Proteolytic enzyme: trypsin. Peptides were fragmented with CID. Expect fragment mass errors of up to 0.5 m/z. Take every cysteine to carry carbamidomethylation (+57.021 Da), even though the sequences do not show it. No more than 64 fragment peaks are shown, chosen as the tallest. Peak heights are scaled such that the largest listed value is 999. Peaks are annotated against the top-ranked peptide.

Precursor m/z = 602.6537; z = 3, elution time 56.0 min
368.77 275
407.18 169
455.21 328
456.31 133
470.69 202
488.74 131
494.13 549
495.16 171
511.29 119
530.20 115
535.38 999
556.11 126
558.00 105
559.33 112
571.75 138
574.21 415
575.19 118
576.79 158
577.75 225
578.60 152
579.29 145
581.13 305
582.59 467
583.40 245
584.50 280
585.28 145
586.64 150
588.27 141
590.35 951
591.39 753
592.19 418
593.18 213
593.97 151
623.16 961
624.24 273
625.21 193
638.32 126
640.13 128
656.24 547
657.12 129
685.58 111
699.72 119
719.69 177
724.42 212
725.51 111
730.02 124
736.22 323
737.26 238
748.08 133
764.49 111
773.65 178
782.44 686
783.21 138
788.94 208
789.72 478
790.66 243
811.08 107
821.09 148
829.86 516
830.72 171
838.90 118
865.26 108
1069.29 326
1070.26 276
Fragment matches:
  535.38 y8^2
  494.13 y4
  1069.29 y8
  1070.26 y8 isotope
  470.69 y7^2
  495.16 y4 isotope
  640.13 b6 or y10^2
  838.90 y14^2
Top candidate: EDPKGIPEFWLTVFK
Estimated confidence: 80%